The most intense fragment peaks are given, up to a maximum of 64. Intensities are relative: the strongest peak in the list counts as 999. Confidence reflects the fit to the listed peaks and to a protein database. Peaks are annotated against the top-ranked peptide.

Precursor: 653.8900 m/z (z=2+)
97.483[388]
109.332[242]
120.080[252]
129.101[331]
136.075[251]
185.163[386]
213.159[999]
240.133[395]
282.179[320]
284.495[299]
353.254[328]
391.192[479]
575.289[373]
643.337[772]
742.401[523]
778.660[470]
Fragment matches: 185.163 a2; 213.159 b2; 240.133 int(APA); 282.179 int(PAI); 643.337 y5; 742.401 y6
Candidate sequences:
- IVAPAIVPLREE	low, 45%
- LVAPAIVPLREE	low, 45%
Neutral mass: 1305.765 Da

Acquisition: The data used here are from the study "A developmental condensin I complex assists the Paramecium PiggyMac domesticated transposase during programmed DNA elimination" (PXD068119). Taxon: Paramecium tetraurelia. Peptides were produced with trypsin as the protease. Instrument for these spectra: timsTOF Pro 2.